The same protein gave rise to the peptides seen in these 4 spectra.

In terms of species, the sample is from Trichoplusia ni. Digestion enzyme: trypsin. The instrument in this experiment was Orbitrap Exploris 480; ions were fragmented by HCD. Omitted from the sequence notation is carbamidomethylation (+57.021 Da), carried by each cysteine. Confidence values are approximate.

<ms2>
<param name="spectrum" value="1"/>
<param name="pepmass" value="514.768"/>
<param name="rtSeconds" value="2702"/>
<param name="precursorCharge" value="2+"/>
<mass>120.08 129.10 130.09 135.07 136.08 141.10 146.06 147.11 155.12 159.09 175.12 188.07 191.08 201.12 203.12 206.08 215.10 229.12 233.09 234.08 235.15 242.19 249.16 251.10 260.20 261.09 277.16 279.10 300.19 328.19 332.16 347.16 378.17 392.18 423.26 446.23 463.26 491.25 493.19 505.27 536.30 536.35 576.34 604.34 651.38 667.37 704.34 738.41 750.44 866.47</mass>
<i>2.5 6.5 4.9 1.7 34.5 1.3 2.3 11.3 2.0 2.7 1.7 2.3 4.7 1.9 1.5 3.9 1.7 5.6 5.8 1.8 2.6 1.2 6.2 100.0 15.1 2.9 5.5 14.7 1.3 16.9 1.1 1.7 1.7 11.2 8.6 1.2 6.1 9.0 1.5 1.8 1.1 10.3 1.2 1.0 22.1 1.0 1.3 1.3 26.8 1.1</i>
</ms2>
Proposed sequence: DYVDLYIK
Conf.: 99%
Peak annotations:
251.10	a2
136.08	immonium Y
750.44	y6
651.38	y5
328.19	int. VDL
260.20	y2
279.10	b2
147.11	y1
392.18	int. DLY
536.35	y4
491.25	int. YVDL
423.26	y3
129.10	y1-H2O
249.16	int. LY-CO
229.12	int. DL
277.16	int. LY
130.09	y1-NH3
261.09	b2-H2O
201.12	int. DL-CO
505.27	int. DLYI
215.10	int. VD
378.17	b3
493.19	b4
242.19	y2-H2O

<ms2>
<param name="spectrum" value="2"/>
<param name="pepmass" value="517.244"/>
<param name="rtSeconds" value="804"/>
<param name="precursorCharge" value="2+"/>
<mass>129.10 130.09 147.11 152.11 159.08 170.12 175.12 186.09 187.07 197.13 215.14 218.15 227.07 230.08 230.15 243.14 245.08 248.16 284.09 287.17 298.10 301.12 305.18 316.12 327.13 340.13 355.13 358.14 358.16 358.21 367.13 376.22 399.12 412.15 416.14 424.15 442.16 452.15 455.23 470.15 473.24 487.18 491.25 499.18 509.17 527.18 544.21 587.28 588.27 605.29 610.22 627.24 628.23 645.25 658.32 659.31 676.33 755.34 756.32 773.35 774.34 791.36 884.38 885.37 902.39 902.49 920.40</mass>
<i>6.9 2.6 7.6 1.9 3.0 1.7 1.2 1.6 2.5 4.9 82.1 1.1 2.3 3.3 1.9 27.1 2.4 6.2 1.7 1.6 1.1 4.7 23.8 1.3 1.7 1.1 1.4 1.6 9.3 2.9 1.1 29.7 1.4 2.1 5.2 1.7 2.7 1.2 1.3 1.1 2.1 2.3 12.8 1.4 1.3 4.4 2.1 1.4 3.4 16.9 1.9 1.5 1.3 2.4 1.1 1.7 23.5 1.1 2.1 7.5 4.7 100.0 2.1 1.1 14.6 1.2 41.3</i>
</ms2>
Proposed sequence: LEDANDAGTK
Conf.: 99%
Peak annotations:
791.36	y8
215.14	a2
920.40	y9
376.22	y4
243.14	b2
305.18	y3
676.33	y7
605.29	y6
902.39	y9-H2O
491.25	y5
358.16	b3
147.11	y1
773.35	y8-H2O
129.10	y1-H2O
248.16	y2
416.14	int. DAND
774.34	y8-NH3
301.12	int. DAN
588.27	y6-NH3
230.08	int. ND
159.08	int. GT
358.21	y4-H2O
130.09	y1-NH3
187.07	int. DA
245.08	int. ED
227.07	int. ED-H2O
473.24	y5-H2O
230.15	y2-H2O
659.31	y7-NH3
186.09	int. AN
358.14	int. NDAG
287.17	y3-H2O
587.28	y6-H2O
316.12	int. EDA
658.32	y7-H2O
298.10	int. EDA-H2O

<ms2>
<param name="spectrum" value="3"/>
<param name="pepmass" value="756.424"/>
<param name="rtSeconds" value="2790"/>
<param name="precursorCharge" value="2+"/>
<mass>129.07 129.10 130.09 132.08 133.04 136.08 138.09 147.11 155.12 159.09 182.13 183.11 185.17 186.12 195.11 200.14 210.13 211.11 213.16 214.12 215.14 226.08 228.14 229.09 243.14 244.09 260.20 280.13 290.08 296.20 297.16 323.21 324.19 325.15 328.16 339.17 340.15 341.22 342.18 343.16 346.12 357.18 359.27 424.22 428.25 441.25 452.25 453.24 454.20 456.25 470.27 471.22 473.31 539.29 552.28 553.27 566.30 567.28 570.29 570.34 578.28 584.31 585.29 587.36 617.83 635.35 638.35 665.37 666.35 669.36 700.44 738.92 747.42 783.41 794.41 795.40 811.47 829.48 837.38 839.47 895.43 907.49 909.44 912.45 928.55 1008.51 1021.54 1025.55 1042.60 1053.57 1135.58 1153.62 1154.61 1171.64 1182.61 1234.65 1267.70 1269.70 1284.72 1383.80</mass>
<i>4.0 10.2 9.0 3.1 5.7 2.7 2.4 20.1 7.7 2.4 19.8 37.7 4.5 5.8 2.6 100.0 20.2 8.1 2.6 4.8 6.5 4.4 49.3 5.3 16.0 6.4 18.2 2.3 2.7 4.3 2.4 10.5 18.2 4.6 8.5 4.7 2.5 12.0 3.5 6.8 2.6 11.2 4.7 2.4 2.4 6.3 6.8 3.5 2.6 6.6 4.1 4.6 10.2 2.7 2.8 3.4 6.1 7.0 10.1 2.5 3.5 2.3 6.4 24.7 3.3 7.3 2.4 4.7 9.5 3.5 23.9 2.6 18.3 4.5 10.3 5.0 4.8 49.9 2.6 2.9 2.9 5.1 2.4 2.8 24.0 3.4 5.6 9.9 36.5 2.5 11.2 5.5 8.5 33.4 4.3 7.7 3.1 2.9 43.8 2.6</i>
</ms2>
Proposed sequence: QVLENVEINNVIK
Conf.: 99%
Peak annotations:
200.14	a2
829.48	y7
228.14	b2
1284.72	y11
1042.60	y9
1171.64	y10
587.36	y5
928.55	y8
700.44	y6
210.13	b2-H2O
147.11	y1
747.42	parent-H2O^2+
324.19	b3-NH3
260.20	y2
243.14	int. LE
341.22	b3
1135.58	b10-H2O
357.18	int. LEN
323.21	b3-H2O
794.41	b7-H2O
473.31	y4
129.10	y1-H2O
666.35	b6-NH3
130.09	y1-NH3
328.16	int. NNV
1154.61	y10-NH3
211.11	b2-NH3
1234.65	b11-H2O
567.28	b5-NH3
452.25	b4-H2O
343.16	int. ENV
456.25	int. VLEN
215.14	int. LE-CO
244.09	int. EN
441.25	int. INNV
566.30	b5-H2O
186.12	int. NV-CO
1021.54	b9-H2O
1153.62	y10-H2O
229.09	int. NN
907.49	b8-H2O
795.40	b7-NH3
811.47	y7-H2O
214.12	int. NV
359.27	y3
339.17	int. LEN-H2O
665.37	b6-H2O
325.15	int. ENV-H2O
471.22	int. EINN
185.17	int. VL-CO
226.08	int. EN-H2O
470.27	b4
453.24	b4-NH3
342.18	int. INN
1267.70	y11-NH3
213.16	int. VL
1383.80	y12
584.31	b5

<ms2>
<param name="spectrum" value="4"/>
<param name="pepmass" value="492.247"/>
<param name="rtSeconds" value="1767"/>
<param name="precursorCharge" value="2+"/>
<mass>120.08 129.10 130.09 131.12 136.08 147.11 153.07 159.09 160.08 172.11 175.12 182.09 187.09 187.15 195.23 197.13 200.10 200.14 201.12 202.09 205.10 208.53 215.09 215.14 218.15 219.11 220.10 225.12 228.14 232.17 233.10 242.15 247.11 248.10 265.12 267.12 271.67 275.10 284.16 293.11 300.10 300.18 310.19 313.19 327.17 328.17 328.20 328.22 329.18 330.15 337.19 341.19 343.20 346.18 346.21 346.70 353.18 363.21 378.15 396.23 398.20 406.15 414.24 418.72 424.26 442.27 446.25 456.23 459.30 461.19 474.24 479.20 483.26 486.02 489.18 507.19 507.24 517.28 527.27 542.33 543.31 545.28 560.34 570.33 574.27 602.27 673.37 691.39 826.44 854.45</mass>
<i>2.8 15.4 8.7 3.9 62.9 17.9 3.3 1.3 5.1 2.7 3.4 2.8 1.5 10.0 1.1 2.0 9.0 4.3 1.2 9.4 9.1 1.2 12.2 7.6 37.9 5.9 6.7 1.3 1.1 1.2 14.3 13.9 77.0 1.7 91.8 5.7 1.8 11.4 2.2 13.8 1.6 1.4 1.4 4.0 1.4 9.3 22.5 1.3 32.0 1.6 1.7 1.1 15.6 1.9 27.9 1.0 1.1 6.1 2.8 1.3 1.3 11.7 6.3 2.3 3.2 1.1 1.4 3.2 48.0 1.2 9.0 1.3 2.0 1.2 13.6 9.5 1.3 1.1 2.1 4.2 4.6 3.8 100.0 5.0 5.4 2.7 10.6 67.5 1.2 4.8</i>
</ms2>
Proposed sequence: EYMTLQAK
Conf.: 99%
Peak annotations:
560.34	y5
265.12	a2
691.39	y6
136.08	immonium Y
459.30	y4
218.15	y2
329.18	y3-NH3
346.21	y3
328.20	y3-H2O
147.11	y1
343.20	int. TLQ
129.10	y1-H2O
233.10	int. MT
242.15	int. LQ
293.11	b2
215.09	int. MT-H2O
406.15	b3-H2O
275.10	b2-H2O
673.37	y6-H2O
187.15	int. TL-CO
507.19	b4-H2O
328.17	int. MTL-H2O
205.10	int. MT-CO
200.10	int. QA
474.24	int. MTLQ
130.09	y1-NH3
215.14	int. TL
414.24	int. TLQA
854.45	y7
543.31	y5-NH3
200.14	y2-H2O
542.33	y5-H2O
313.19	int. LQA
172.11	int. QA-CO
418.72	y7-H2O^2+
197.13	int. TL-H2O
346.18	int. MTL
271.67	y5-H2O^2+
337.19	y6-H2O^2+
201.12	y2-NH3
442.27	y4-NH3

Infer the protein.
DNA topoisomerase 2 (LOC113498195, A0A7E5W079).